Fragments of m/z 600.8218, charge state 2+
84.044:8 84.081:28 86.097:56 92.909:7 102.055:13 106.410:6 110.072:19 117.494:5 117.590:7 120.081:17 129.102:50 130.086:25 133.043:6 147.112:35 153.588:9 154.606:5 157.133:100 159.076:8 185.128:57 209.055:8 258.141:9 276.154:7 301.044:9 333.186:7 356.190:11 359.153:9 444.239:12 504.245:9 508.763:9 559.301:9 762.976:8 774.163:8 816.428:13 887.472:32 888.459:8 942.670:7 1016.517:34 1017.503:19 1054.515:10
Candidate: ALEAGRVPMEK - near certain, 99%
Modifications: none | Theoretical neutral mass: 1199.6332 Da | From protein: Uncharacterized protein (NITMOv2_4282, A0A0K2GIG8) | Position in protein: 53-63 | Species: Nitrospira moscoviensis | Neutral mass: 1199.629 Da
Explained peaks:
  84.044 immonium E-H2O
  84.081 immonium K-NH3
  86.097 immonium L/I
  102.055 immonium E
  129.102 y1-H2O
  130.086 y1-NH3
  147.112 y1
  157.133 a2
  185.128 b2
  258.141 y2-H2O
  276.154 y2
  444.239 y8 2+
  504.245 y4
  508.763 y9 2+
  816.428 y7
  887.472 y8
  1016.517 y9

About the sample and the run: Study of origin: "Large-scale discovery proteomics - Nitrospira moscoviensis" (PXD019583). The sample was obtained from Nitrospira moscoviensis. Sample details: run type: fraction series; strain: M-1; genome: NZ_CP011801.1; material: cells; medium: NOB mineral salts medium with nitrite; setting: membrane bioreactor, steady state; extract: soluble protein fraction, high pH reversed-phase fractionated; fraction: high pH fraction 3. Enzyme: trypsin. Spectra were acquired on Q Exactive.